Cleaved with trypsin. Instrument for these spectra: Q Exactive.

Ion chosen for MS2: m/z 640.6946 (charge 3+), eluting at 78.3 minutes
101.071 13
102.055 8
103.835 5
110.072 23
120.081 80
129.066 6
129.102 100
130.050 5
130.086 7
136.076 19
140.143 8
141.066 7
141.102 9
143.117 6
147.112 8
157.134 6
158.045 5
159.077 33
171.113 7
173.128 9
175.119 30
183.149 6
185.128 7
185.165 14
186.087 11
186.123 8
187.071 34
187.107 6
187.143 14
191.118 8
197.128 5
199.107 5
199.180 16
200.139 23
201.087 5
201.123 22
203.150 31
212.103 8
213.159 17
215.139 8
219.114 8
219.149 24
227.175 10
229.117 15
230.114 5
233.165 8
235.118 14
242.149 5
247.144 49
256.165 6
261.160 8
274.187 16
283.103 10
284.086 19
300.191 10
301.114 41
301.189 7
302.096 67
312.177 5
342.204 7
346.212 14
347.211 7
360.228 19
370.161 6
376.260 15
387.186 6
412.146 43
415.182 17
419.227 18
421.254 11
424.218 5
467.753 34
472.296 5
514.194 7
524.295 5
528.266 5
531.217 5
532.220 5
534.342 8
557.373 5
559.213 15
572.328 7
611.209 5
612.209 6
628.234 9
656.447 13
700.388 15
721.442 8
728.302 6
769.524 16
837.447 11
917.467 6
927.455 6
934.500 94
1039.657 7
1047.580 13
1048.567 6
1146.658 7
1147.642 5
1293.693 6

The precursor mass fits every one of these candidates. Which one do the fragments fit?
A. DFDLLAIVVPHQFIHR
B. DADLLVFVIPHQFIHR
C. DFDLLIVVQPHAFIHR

B, that is, DADLLVFVIPHQFIHR. Compare the matched b and y ions: 8 for A, 15 for B and 3 for C.

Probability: 90%
What each peak is: {"y7": 934.500, "Imm-F": 120.081, "b3": 302.096, "b2": 187.071, "y7²⁺": 467.753, "a2": 159.077, "y1": 175.119, "Imm-H": 110.072, "b3-H2O": 284.086, "int. LVF": 360.228, "y6²⁺": 419.227, "b4": 415.182, "y5": 700.388, "int. VFV": 346.212, "Imm-Q": 101.071, "y8": 1047.580, "y6": 837.447, "y4": 572.328, "y9": 1146.658, "int. DLL": 342.204, "y7-NH3": 917.467, "a4": 387.186, "y2": 312.177, "y8²⁺": 524.295, "b5": 528.266}